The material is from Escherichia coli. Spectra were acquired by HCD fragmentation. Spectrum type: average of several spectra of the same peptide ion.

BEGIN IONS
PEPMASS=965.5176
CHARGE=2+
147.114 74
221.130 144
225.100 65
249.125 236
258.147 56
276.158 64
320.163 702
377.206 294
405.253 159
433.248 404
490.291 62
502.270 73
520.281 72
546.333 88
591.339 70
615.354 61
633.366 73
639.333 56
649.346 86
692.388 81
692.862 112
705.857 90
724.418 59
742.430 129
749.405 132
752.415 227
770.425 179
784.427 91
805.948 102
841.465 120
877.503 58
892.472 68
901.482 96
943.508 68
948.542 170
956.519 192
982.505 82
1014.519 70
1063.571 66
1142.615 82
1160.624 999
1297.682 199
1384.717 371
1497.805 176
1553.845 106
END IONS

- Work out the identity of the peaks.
  y1 (147.11) | a2 (221.13) | int. SH (225.10) | b2 (249.13) | y2-H2O (258.15) | y2 (276.16) | b3 (320.16) | y3 (377.21) | a4 (405.25) | b4 (433.25) | y4 (490.29) | b5 (546.33) | y5 (591.34) | b6-H2O (615.35) | b6 (633.37) | y12++ (649.35) | y6 (692.39) | y13++ (692.86) | a7 (742.43) | y14++ (749.41) | b7-H2O (752.42) | b7 (770.43) | y15++ (805.95) | y16++ (841.47) | y8 (877.50) | b17++ (892.47) | y9 (948.54) | precursor-H2O++ (956.52) | b9 (982.51) | y10 (1063.57) | y11-H2O (1142.62) | y11 (1160.62) | y12 (1297.68) | y13 (1384.72) | y14 (1497.81) | b15 (1553.85)

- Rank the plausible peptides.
  TFAIISHPDAGKTTITEK
Confidence: confident
Not ruled out: -

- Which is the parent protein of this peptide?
  Peptide chain release factor RF3 (prfC, P0A7I4), residues 15 to 32.

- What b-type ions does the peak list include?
  b2, b3, b4, b5, b6, b7, b9, b15 and b17.

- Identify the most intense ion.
  What appears at m/z 1160.624 is y11, namely the last 11 residues (PDAGKTTITEK), charge 1+.